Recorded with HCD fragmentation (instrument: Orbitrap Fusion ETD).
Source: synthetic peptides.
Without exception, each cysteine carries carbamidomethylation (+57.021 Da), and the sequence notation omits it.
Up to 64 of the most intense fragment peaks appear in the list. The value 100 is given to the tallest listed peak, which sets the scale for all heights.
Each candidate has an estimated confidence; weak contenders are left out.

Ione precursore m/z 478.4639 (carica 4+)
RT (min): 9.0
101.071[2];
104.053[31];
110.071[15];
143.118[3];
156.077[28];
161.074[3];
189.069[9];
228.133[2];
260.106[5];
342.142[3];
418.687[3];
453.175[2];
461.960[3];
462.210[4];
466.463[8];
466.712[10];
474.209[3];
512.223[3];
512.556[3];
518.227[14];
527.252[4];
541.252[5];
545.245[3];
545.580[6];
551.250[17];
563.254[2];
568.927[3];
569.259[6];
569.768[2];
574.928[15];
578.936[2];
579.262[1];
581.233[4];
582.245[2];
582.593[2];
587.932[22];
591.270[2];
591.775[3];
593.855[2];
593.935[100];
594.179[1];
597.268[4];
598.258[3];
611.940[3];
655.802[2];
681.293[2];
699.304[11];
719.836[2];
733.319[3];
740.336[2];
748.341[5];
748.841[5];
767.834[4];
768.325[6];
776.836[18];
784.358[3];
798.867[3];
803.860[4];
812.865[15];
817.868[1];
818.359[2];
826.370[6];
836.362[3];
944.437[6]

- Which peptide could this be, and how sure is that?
  MGAVSCRQGQHTQQGEH, 0.99

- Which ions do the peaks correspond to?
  {"156.077": "y(1)", "342.142": "y(3)", "598.258": "y(5)", "699.304": "y(6)", "836.362": "y(7)", "418.687": "y(7)(2+)", "733.319": "y(12)(2+)", "776.836": "y(13)(2+)", "518.227": "y(13)(3+)", "826.370": "y(14)(2+)", "551.250": "y(14)(3+)", "574.928": "y(15)(3+)", "593.935": "y(16)(3+)", "189.069": "b(2)", "260.106": "b(3)", "474.209": "b(9)(2+)", "453.175": "y(4)-NH3", "581.233": "y(5)-NH3", "681.293": "y(6)-H2O", "818.359": "y(7)-H2O", "767.834": "y(13)-H2O(2+)", "768.325": "y(13)-NH3(2+)", "161.074": "a(2)", "228.133": "internal GAV", "101.071": "immonium Q", "104.053": "immonium M", "110.071": "immonium H", "582.245": "y(5)-NH3 iso1"}

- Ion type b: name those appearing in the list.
  b2, b3 and b9.

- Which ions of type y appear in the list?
  y1, y3, y5, y6, y7, y12, y13, y14, y15 and y16.

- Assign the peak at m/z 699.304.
  The m/z 699.304 peak is y(6), meaning the last 6 residues (TQQGEH), charge 1+.